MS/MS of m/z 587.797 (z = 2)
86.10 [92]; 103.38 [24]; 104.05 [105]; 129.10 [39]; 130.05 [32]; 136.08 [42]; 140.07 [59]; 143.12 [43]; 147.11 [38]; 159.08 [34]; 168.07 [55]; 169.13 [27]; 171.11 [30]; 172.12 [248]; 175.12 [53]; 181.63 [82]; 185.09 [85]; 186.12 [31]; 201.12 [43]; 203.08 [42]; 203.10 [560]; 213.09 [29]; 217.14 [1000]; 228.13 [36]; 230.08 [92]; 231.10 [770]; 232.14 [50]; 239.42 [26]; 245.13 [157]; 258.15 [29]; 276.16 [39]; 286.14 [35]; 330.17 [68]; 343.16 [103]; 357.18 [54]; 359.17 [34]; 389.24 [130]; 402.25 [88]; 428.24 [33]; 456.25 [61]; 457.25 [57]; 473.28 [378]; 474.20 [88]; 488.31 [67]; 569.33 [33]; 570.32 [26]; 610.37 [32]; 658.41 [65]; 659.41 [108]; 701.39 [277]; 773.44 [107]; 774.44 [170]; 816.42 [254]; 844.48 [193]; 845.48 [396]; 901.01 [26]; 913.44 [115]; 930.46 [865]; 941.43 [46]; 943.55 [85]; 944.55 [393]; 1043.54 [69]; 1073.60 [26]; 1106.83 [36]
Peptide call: MINDIDAGLGR (confidence 99%)
Formula: C48H83N15O17S | Monoisotopic mass: 1173.5812 Da | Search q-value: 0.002 | Measured neutral mass: 1173.579 Da | Cleavage: one end was not made by the enzyme
Labelled peaks: imm L/I = 86.10; imm M = 104.05; internal GL-CO = 143.12; internal GL = 171.11; y(1) = 175.12; a(2) = 217.14; internal IN = 228.13; internal ND = 230.08; y(2) = 232.14; b(2) = 245.13; internal IND = 343.16; internal IDAG = 357.18; b(3) = 359.17; y(4) = 402.25; y(5) = 473.28; b(4) = 474.20; y(7) = 701.39; y(8) = 816.42; y(9)-NH3 = 913.44; y(9) = 930.46; y(10) = 1043.54

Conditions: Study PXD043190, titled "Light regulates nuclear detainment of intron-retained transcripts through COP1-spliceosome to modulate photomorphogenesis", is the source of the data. Species of origin: Arabidopsis thaliana. Sample details: genotype: DCS1 overexpression (YFP tag); treatment: immunoprecipitation bait DCS1 (YFP tag). Digestion was done with trypsin. Spectra from Orbitrap Fusion, fragmentation method HCD.